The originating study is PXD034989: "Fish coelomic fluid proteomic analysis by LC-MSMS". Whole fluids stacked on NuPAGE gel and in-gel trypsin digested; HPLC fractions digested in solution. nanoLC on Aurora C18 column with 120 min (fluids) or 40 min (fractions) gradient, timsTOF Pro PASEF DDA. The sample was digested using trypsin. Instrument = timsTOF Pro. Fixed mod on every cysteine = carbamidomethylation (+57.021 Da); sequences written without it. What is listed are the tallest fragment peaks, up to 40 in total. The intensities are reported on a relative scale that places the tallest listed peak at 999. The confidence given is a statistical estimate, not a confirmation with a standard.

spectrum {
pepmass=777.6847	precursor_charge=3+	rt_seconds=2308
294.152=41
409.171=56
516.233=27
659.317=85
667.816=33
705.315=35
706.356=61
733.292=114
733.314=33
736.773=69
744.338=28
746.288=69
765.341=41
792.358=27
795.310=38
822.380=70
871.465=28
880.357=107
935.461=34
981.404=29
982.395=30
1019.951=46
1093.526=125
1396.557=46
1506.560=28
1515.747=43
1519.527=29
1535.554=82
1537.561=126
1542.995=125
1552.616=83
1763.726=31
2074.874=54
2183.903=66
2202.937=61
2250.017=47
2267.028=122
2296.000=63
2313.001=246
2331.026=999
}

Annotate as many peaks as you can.
294.152 y2
409.171 y3
516.233 b5
659.317 y5
733.292 b7
822.380 y6
871.465 y7-CH4SO
880.357 b8
935.461 y7
981.404 b9
1093.526 y9
1396.557 b13
2074.874 y18
2202.937 y19
2331.026 precursor

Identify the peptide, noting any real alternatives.
KQGSDGCFTQEGTLYHIDM[Oxidation]K, near certain, 99%

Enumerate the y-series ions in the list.
y2, y3, y5, y6, y7, y9, y18 and y19.

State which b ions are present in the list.
b5, b7, b8, b9 and b13.

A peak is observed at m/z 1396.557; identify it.
The peak at m/z 1396.557 belongs to b13, i.e. the first 13 residues (KQGSDGCFTQEGT), charge 1+.

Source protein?
Alpha-2-macroglobulin-like protein 1 (A0A8C2I1S8, Cyprinus carpio), residues 1072 to 1091; the same sequence is also encoded elsewhere (other genes: 1).